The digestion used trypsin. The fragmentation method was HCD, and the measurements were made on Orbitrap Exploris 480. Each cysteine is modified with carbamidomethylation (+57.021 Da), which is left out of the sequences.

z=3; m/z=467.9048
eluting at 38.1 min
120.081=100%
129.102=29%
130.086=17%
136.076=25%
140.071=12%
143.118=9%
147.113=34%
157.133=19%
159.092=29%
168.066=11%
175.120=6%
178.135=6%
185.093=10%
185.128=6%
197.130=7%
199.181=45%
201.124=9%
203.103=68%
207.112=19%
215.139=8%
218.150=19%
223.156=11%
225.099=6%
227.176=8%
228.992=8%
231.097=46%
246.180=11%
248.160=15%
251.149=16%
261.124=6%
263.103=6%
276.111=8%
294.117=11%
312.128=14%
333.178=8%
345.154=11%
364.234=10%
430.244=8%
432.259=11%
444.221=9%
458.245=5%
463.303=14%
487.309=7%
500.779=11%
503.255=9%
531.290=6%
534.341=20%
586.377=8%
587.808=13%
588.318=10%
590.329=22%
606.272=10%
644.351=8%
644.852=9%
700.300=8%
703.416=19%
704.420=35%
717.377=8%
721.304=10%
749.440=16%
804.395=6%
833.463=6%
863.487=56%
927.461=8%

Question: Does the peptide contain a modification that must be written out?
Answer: Yes, the peptide has deamidation on N11.

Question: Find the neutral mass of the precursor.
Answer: The m/z less the proton mass (1.00728), all multiplied by 3, is 1400.693 Da.

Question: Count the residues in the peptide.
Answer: It contains 13 residues.

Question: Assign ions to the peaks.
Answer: 147.11 -> y1; 218.15 -> y2; 333.18 -> y3; 606.27 -> y6; 721.30 -> y7; 251.15 -> b2; 364.23 -> b3; 463.30 -> b4; 534.34 -> b5; 129.10 -> y1-H2O; 130.09 -> y1-NH3; 201.12 -> y2-NH3; 223.16 -> a2; 120.08 -> Imm-F

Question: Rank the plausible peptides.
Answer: HILVAFDGSEN(deam)AK (confidence 0.99)

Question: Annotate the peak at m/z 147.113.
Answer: The ion y1 gives the peak at m/z 147.113; it corresponds to the last residue (K), charge 1+.

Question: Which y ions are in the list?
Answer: y1, y2, y3, y6 and y7.